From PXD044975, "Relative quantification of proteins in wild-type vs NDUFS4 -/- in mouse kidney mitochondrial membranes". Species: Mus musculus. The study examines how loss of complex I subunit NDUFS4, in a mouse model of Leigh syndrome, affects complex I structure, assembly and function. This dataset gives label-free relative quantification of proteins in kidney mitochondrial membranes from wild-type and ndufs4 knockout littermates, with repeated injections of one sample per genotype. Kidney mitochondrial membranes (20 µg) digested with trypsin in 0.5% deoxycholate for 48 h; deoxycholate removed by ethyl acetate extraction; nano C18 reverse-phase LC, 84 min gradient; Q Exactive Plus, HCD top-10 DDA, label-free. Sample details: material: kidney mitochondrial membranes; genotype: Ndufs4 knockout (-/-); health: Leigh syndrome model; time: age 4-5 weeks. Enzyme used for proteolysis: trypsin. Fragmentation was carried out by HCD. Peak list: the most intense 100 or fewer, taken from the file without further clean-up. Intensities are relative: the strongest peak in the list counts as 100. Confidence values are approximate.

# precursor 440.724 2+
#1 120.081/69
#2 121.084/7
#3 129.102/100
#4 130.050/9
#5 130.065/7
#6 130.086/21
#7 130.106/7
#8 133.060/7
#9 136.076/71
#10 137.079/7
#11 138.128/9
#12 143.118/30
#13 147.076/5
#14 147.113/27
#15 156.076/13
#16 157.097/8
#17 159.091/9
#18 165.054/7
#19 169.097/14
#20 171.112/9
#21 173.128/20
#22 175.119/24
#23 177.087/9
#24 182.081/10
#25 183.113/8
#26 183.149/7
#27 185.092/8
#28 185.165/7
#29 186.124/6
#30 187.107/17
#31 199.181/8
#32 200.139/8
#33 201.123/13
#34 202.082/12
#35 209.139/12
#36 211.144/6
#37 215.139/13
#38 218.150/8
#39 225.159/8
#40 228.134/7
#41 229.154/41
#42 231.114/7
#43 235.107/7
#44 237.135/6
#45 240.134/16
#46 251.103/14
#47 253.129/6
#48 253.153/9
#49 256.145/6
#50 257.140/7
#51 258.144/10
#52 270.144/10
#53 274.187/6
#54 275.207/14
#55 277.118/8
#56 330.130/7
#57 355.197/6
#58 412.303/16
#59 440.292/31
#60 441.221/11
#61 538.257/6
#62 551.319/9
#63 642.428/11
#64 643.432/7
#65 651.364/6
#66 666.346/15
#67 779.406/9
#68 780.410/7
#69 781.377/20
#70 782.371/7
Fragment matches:
m/z 129.102: y_1-H2O
m/z 120.081: imm(F)
m/z 147.113: y_1
m/z 130.086: y_1-NH3
m/z 781.377: y_6
m/z 187.107: a_2
m/z 666.346: y_5
m/z 275.207: y_2
m/z 551.319: y_4
m/z 121.084: imm(F)+i
m/z 330.130: b_3
Call: VDDFEKK
Probability correct: 98%
Modified residues: none; Monoisotopic mass: 879.4338 Da; Matched intensity: 31%; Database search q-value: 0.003; Taxon: Mus musculus; Observed mass: 879.433 Da